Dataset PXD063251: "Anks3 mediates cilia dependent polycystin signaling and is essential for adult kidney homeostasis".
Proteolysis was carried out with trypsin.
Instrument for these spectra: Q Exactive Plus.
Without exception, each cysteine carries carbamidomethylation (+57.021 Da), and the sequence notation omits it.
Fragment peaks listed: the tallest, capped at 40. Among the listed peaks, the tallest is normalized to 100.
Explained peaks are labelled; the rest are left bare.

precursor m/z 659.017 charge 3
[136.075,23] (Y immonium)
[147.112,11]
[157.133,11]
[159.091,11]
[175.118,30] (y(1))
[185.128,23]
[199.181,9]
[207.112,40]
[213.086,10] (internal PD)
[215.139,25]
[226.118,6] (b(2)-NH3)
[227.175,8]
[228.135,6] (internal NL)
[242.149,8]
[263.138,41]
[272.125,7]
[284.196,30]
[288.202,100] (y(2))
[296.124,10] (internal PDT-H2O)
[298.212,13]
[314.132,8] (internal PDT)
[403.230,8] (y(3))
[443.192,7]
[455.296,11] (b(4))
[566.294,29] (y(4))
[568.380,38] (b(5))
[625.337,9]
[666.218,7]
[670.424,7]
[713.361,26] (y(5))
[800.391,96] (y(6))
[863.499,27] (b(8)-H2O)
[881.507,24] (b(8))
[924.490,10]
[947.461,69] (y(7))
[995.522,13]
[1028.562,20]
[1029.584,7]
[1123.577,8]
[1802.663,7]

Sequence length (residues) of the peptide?
The peptide is 16 residues long.

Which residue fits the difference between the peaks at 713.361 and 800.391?
Peak-to-peak difference 87.030; matches serine (S), residue mass 87.032.

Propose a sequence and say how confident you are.
#1 KNLVLPDTFFSFYDLR (prob. 99%)

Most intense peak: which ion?
m/z 288.202 is identified as y(2), representing the last 2 residues (LR), charge 1+.

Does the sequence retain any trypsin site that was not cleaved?
Yes, 1; the enzyme did not cut after K1.